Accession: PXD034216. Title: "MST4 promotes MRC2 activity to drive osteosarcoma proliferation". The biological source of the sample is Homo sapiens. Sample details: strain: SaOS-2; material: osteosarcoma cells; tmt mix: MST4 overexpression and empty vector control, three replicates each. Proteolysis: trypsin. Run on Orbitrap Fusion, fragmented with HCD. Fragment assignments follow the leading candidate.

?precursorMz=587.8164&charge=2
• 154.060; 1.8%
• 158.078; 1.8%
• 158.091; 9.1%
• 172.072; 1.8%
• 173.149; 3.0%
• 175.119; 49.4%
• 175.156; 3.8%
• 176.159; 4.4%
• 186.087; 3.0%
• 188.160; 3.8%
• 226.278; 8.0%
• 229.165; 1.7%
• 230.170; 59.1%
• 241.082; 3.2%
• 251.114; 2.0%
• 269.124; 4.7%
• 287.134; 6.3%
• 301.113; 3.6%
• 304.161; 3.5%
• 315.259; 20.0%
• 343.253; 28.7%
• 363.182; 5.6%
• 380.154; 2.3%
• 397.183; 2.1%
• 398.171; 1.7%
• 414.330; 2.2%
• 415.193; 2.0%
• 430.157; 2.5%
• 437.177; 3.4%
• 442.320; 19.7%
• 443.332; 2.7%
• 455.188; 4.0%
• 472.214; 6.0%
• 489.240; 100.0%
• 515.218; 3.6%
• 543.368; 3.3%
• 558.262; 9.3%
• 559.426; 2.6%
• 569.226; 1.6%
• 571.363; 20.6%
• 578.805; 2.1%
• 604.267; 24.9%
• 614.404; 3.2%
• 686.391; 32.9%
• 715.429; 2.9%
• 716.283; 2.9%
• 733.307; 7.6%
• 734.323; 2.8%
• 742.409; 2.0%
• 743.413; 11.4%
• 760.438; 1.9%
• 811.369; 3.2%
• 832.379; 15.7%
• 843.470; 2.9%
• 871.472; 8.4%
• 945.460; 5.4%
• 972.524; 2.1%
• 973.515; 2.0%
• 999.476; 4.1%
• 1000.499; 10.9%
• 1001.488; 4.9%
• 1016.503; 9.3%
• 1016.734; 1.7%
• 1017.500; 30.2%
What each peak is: {"175.119": "y1 +R", "304.161": "y2 +E", "489.240": "y4 +GQ", "604.267": "y5 +N(deam)", "733.307": "y6 +E", "832.379": "y7 +V", "343.253": "b1 +(tmt)-I", "442.320": "b2 +V", "571.363": "b3 +E", "686.391": "b4 +N(deam)", "743.413": "b5 +G", "871.472": "b6 +Q", "158.091": "y1-17", "287.134": "y2-17", "415.193": "y3-17", "472.214": "y4-17", "716.283": "y6-17", "315.259": "a1", "414.330": "a2", "543.368": "a3", "843.470": "a6", "578.805": "precursor-18^2", "186.087": "internal-GQ", "301.113": "internal-N(deam)GQ", "430.157": "internal-EN(deam)GQ", "230.170": "cleaved tag"}
Potential peptides:
* (tmt)-IVEN(deam)GQER - 0.99
PTMs: a TMT 6/10/11-plex tag on the N-terminus and deamidation on N4 | Theoretical neutral mass: 1173.6193 Da | Precursor error: -0.9 ppm | Share of listed intensity explained: 73% | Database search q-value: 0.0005 | Neutral mass: 1173.618 Da